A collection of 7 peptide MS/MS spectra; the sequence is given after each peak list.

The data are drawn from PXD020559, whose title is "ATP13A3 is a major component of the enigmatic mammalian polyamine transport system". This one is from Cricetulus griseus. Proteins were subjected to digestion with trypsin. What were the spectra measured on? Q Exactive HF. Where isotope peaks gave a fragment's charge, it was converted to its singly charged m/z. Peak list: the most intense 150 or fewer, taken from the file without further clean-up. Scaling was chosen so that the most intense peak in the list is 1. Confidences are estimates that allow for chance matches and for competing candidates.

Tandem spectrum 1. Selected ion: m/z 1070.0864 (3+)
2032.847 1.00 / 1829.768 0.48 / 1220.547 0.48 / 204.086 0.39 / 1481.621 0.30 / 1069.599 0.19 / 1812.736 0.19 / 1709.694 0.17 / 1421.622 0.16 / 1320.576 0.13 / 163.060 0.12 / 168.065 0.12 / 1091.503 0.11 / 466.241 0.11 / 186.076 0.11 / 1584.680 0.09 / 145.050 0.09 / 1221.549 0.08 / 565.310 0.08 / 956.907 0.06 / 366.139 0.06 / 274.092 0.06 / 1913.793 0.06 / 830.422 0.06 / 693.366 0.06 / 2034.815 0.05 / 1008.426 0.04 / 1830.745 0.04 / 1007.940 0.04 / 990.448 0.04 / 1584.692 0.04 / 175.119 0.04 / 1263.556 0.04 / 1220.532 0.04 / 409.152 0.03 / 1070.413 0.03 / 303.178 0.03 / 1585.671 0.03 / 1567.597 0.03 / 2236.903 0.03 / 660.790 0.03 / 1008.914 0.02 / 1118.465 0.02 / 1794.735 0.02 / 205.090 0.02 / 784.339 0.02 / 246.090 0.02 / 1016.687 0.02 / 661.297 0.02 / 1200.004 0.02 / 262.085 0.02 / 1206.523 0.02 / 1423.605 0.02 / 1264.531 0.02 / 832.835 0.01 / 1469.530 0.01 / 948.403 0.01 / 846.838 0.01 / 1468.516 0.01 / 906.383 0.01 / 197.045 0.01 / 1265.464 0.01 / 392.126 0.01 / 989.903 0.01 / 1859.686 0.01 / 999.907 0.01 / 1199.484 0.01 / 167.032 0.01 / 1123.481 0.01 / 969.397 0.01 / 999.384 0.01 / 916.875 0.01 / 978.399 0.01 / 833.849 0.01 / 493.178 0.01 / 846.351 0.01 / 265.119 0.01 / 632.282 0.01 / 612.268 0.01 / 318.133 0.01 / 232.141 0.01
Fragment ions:
y1+ +R	175.12
y2+ +Q	303.18
y3+ +Y	466.24
y4+ +V	565.31
y5+ +Q	693.37
y6+ +H	830.42
y7+ +C(cam)	990.45
y8+ +T	1091.50
y9+ +D	1206.52
y10+ +G	1263.56
y11+ +G	1320.58
y11++	660.79
y12+ +T	1421.62
y13+ +Y	1584.68
b2+ +MN	246.09
b3+ +Y	409.15
b11+	1265.46
y13-NH3++	784.34
b3-NH3+	392.13
b4-NH3+	493.18
HexNAc-2H2O	168.07
HexNAc-H2O	186.08
HexNAc	204.09
HexHexNAc	366.14
Y2++	1118.47
Y3++	1199.48
Y0+	1829.77
Y1+	2032.85
internal TC(cam)	262.09
internal YT	265.12
HexNAc isotope	205.09
y11++ isotope	661.30
y13+ isotope	1585.67
Proposed peptide: MN(HexNAc2Hex6)YTGGDTC(cam)HQVYQR
Estimated confidence: probable, 90%
Not ruled out: none close
Calculated mass: 3207.2378 Da
Precursor neutral mass: 3207.237 Da

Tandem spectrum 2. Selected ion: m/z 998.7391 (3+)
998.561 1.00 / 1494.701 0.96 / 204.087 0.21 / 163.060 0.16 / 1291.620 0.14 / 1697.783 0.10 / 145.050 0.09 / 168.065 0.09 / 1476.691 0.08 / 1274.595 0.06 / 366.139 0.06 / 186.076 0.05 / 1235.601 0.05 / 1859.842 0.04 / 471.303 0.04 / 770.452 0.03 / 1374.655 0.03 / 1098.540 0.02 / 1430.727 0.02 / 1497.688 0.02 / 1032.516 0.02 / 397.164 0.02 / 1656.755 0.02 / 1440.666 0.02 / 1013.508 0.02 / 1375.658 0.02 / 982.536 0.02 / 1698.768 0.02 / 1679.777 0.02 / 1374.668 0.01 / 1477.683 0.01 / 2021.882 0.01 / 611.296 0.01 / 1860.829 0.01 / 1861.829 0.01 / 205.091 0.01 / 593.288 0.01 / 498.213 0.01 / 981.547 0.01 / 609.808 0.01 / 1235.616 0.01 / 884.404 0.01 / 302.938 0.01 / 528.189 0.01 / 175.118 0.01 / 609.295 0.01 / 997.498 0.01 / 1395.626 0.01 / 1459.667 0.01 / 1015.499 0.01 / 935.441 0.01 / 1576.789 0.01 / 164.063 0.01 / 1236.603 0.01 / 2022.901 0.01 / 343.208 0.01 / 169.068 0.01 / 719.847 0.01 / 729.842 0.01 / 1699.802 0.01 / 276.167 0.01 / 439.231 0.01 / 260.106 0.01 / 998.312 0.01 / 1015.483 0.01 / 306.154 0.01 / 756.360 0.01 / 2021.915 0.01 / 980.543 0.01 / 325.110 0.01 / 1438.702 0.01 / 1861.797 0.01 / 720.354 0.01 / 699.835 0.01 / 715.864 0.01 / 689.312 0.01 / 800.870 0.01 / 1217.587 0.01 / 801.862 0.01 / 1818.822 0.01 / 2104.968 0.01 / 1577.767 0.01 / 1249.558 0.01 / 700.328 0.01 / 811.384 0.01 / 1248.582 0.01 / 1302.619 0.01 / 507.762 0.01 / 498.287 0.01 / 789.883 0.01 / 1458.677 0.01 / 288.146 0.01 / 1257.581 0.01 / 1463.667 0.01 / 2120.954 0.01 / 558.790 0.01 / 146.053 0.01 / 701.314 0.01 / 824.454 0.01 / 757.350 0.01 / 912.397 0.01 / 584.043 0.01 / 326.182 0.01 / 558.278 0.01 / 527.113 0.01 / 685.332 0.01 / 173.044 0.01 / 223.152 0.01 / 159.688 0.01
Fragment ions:
y8+	1032.52
b3+ +VC(cam)H	397.16
b4+ +T	498.21
b5+ +I	611.30
b5-H2O+	593.29
HexNAc-2H2O	168.07
HexNAc-H2O	186.08
HexNAc	204.09
HexHexNAc	366.14
Hex2HexNAc	528.19
Y0+	1291.62
Y1+	1494.70
Y2+	1697.78
Y3+	1859.84
Y4+	2021.88
HexNAc-2H2O isotope	169.07
HexNAc isotope	205.09
Y4+ isotope	2022.90
Proposed peptide: VC(cam)HTIQN(HexNAc2Hex8)YTR
Estimated confidence: probable, 90%
Not ruled out: none close
Calculated mass: 2993.1952 Da
Precursor neutral mass: 2993.195 Da

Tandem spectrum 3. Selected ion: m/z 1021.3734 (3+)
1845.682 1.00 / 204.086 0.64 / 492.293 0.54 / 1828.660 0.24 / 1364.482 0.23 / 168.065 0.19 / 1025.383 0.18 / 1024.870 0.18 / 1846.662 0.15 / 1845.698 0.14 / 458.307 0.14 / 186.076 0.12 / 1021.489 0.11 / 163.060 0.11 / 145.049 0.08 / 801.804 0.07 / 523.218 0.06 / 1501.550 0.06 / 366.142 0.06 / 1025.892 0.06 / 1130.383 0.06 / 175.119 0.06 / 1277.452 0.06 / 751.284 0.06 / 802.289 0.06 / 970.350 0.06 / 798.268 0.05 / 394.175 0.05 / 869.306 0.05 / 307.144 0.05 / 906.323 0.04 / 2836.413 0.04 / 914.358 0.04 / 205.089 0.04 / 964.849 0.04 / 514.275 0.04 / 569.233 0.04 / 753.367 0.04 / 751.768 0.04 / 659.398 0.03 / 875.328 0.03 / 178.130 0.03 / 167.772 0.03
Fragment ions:
y2+ +C(cam)K	307.14
y3+ +S	394.18
y4+ +E	523.22
y6+ +C(cam)D	798.27
y7+ +A	869.31
y8+ +T	970.35
y9+ +C(cam)	1130.38
y10+ +F	1277.45
y11+ +S	1364.48
y12+ +H	1501.55
y12++	751.28
y13++ +T	801.80
b5+	569.23
HexNAc-2H2O	168.07
HexNAc-H2O	186.08
HexNAc	204.09
HexHexNAc	366.14
Y1++	1024.87
Y0+	1845.68
HexNAc isotope	205.09
Proposed peptide: N(HexNAc2Hex5)ETHSFC(cam)TAC(cam)DESC(cam)K
Estimated confidence: probable, 90%
Not ruled out: none close
Calculated mass: 3061.0992 Da
Precursor neutral mass: 3061.098 Da

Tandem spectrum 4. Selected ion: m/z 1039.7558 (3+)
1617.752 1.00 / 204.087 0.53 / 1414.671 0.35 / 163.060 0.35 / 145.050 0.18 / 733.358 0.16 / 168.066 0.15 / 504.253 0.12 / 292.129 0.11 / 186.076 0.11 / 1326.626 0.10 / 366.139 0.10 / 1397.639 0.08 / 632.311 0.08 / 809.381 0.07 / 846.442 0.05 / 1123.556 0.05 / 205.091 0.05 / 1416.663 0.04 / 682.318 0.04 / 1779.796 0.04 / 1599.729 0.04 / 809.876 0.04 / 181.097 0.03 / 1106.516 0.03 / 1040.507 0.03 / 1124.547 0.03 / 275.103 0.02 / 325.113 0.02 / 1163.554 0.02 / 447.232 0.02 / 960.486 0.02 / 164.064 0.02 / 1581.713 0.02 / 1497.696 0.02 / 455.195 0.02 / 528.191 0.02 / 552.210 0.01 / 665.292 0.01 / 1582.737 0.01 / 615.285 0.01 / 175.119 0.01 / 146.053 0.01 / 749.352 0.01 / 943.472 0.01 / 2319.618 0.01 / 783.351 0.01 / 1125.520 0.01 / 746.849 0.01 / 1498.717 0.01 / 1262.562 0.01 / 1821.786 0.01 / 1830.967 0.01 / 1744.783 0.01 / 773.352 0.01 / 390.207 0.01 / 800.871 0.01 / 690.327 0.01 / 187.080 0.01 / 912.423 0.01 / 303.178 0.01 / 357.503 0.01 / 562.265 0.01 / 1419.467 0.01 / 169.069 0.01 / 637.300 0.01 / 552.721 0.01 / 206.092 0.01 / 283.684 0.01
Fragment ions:
y1+ +R	175.12
y4+ +GSQ	447.23
y5+ +G	504.25
y6+ +Q	632.31
y7+ +T	733.36
y8+ +L	846.44
y9+ +N	960.49
y10+ +Y	1123.56
b2+ +YQ	292.13
b3+ +Y	455.20
b5+ +NL	682.32
y6-NH3+	615.29
y10-NH3+	1106.52
b2-NH3+	275.10
b4-NH3+	552.21
b5-NH3+	665.29
HexNAc-2H2O	168.07
HexNAc-H2O	186.08
HexNAc	204.09
HexHexNAc	366.14
Hex2HexNAc	528.19
Y1++	809.38
Y0+	1414.67
Y1+	1617.75
HexNAc-2H2O isotope	169.07
HexNAc-H2O isotope	187.08
HexNAc isotope	205.09
HexNAc 2nd isotope	206.09
Y1++ isotope	809.88
Proposed peptide: YQYN(HexNAc2Hex8)LTQGGSQR
Estimated confidence: probable, 90%
Not ruled out: none close
Calculated mass: 3116.2450 Da
Precursor neutral mass: 3116.246 Da

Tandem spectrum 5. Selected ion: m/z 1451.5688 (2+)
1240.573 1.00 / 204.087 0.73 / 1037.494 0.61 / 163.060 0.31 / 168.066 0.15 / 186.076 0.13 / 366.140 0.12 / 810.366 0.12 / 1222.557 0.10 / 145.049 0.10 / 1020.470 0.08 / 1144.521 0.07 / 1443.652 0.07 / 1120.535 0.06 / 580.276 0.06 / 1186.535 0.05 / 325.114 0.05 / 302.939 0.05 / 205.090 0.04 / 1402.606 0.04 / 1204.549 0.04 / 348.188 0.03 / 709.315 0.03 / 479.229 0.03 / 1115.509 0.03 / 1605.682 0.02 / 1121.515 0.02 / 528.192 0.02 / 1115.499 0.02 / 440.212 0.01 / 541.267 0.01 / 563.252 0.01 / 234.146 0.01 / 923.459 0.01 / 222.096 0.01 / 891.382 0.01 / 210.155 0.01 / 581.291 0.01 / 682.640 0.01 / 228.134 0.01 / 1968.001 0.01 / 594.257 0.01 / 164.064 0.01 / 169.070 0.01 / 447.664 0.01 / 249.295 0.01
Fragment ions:
y2+ +SK	234.15
y3+ +N	348.19
y4+ +M	479.23
y5+ +T	580.28
y6+ +E	709.32
y7+ +T	810.37
y8+ +I	923.46
b2+ +NI	228.13
b8+	891.38
y5-NH3+	563.25
b4-H2O+	440.21
b5-H2O+	541.27
HexNAc-2H2O	168.07
HexNAc-H2O	186.08
HexNAc	204.09
HexHexNAc	366.14
Hex2HexNAc	528.19
Y0+	1037.49
Y1+	1240.57
Y2+	1443.65
Y3+	1605.68
HexNAc-2H2O isotope	169.07
HexNAc isotope	205.09
Proposed peptide: N(HexNAc2Hex9)ITETMNSK
Estimated confidence: probable, 90%
Not ruled out: none close
Calculated mass: 2901.1201 Da
Precursor neutral mass: 2901.123 Da

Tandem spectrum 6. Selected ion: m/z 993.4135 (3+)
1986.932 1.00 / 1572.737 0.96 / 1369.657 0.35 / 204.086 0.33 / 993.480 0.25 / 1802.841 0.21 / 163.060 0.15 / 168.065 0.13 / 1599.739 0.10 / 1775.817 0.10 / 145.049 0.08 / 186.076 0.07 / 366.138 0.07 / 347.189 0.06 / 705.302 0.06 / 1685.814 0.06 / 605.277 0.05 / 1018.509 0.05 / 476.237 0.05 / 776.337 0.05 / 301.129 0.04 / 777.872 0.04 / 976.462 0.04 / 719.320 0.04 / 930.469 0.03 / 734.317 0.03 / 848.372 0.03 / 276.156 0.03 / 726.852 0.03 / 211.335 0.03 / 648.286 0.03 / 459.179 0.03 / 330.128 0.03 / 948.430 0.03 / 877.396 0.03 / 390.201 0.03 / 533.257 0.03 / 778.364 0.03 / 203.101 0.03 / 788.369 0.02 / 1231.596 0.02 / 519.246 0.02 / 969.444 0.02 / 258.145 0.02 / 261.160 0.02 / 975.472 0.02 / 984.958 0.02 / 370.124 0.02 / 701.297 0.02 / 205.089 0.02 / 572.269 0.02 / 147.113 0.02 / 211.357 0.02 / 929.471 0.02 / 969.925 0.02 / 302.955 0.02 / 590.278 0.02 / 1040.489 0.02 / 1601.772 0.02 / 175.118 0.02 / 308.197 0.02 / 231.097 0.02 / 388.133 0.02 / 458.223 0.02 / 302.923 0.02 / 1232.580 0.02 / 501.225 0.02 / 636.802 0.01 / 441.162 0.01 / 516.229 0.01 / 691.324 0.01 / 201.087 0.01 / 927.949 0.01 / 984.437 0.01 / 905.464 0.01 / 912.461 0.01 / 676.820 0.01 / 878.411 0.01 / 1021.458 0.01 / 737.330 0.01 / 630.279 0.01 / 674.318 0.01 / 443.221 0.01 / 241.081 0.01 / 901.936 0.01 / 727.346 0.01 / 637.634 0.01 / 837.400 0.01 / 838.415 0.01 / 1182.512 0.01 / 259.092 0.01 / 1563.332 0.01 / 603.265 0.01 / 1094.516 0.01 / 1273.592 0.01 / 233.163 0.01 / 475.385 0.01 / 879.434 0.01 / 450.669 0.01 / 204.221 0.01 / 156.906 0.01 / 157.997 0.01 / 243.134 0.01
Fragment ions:
y1+ +K	147.11
y2+ +E	276.16
y3++ +E	203.10
y4+ +Q	533.26
y5+ +D	648.29
y6+ +G	705.30
y7+ +A	776.34
y8+ +T	877.40
y9+ +A	948.43
y12++ +PLN	636.80
y13+ +P	1369.66
b2+ +TE	231.10
y2-H2O+	258.15
y4-NH3+	516.23
y5-H2O+	630.28
y13-NH3++	676.82
b9-NH3+	878.41
HexNAc-2H2O	168.07
HexNAc-H2O	186.08
HexNAc	204.09
HexHexNAc	366.14
Y1++	901.94
Y0+	1599.74
Y1+	1802.84
internal PPL	308.20
HexNAc isotope	205.09
Proposed peptide: TEPPLN(HexNAc2Hex6)ATAGDQEEK
Estimated confidence: probable, 90%
Not ruled out: none close
Calculated mass: 2977.2181 Da
Precursor neutral mass: 2977.219 Da

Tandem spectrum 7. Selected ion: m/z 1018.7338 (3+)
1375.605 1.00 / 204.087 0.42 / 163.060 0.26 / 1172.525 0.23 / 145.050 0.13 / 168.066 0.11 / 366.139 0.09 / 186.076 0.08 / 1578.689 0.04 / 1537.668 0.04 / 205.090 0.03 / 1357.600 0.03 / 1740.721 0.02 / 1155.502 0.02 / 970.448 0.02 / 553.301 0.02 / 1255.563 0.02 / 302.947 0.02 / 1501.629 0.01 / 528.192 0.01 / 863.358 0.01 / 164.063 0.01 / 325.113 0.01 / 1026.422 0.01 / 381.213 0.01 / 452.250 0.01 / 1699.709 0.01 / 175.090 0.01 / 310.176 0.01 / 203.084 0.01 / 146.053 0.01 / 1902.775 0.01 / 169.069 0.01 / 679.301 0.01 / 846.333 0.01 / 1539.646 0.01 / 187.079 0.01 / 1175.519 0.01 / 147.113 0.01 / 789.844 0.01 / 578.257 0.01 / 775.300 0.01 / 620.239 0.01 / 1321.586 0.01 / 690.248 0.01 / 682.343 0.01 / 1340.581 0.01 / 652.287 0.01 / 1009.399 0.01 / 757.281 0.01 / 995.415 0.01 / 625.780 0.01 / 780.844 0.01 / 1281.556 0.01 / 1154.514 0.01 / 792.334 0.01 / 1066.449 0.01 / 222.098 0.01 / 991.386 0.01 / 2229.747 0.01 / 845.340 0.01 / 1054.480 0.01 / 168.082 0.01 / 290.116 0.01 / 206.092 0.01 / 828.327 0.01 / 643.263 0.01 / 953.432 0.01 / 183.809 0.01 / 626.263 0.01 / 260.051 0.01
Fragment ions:
y3+ +AYK	381.21
y4+ +A	452.25
y5+ +T	553.30
y9+	970.45
b9+	863.36
b10+ +Y	1026.42
HexNAc-2H2O	168.07
HexNAc-H2O	186.08
HexNAc	204.09
HexHexNAc	366.14
Hex2HexNAc	528.19
Y0+	1172.53
Y1+	1375.61
Y2+	1578.69
HexNAc-2H2O isotope	169.07
HexNAc-H2O isotope	187.08
HexNAc isotope	205.09
HexNAc 2nd isotope	206.09
Proposed peptide: AMSSNETAAYK with an N-glycan of about 1882 Da, composition not settled
Estimated confidence: probable, 90%
Not ruled out: none close
Precursor neutral mass: 3053.180 Da